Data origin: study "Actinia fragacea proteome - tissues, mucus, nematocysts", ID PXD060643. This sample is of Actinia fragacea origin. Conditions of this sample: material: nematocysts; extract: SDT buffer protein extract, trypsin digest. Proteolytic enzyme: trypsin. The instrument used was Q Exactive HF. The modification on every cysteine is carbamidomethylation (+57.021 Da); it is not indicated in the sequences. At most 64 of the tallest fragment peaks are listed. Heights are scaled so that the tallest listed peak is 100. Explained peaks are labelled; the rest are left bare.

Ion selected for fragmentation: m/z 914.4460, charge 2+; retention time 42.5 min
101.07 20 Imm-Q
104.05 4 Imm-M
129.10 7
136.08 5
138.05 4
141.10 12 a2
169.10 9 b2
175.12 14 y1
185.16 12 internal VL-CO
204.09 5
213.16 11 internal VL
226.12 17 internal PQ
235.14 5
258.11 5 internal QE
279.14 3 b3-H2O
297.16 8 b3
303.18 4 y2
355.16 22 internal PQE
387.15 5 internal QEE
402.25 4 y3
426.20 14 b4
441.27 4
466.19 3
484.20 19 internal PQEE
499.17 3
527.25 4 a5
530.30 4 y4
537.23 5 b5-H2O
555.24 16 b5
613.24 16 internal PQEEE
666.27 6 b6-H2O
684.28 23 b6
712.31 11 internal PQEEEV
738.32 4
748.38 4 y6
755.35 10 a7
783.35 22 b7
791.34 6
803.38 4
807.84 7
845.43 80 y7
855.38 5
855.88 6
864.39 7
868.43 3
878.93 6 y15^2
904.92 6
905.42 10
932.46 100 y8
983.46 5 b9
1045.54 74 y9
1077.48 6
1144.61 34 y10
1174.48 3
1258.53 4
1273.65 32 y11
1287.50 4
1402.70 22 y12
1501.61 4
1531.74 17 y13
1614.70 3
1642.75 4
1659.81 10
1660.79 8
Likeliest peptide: APQEEEVLSPSMQVQR
ID confidence: secure
Other possibilities: none close
Theoretical neutral mass: 1826.8833 Da; Precursor mass error: -3.2 ppm; Share of listed intensity explained: 83%; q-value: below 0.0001; Neutral mass: 1826.877 Da; Residues whose order the peaks leave open: S11-M12